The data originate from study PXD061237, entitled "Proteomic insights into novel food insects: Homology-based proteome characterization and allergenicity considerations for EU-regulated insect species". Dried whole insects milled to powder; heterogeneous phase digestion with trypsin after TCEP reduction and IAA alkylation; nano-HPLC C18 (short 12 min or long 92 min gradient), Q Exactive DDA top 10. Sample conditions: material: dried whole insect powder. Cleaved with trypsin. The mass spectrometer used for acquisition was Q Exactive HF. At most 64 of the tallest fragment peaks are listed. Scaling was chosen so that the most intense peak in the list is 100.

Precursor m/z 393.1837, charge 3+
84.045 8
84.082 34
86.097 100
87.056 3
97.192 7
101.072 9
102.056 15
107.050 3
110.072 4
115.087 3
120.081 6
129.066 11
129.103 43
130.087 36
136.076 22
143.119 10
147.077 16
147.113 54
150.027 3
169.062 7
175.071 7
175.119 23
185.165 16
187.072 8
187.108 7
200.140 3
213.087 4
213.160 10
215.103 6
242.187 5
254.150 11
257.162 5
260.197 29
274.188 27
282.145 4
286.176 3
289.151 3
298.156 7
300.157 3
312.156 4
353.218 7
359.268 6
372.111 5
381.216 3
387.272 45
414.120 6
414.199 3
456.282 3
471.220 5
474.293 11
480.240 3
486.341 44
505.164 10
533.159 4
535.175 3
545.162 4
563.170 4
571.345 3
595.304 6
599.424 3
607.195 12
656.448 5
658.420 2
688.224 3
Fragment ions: no assignments
Candidate peptides: none found